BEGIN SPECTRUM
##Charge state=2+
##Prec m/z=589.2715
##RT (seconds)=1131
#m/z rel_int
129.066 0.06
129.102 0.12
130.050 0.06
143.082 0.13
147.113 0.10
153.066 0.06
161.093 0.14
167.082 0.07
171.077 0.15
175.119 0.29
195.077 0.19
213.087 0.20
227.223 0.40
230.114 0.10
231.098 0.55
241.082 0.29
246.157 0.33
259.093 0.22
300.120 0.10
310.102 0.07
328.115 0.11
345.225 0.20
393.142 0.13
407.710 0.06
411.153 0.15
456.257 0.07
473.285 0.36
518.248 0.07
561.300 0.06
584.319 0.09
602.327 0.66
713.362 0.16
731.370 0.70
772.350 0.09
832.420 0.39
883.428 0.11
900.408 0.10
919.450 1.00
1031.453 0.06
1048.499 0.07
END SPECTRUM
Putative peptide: EESTEEQVAR, very strong
Molecular formula: C46H76N14O22
Monoisotopic mass: 1176.5259 Da
Precursor error: +2.2 ppm
Matched intensity: 67%
Cleavages seen: 9 of 9
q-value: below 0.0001
Protein: AFG3-like AAA ATPase 2 (afg3l2, A9JRG9)
Observed mass: 1176.528 Da
Peak labels: 175.12 -> y1, 231.10 -> a2, 241.08 -> b2-H2O, 246.16 -> y2, 259.09 -> b2, 328.12 -> b3-H2O, 345.23 -> y3, 407.71 -> y7-H2O^2, 456.26 -> y4-NH3, 473.29 -> y4, 584.32 -> y5-H2O, 602.33 -> y5, 713.36 -> y6-H2O, 731.37 -> y6, 832.42 -> y7, 919.45 -> y8, 1048.50 -> y9

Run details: The material is from Danio rerio. Digestion of the proteins employed trypsin. Ion dissociation was performed by HCD.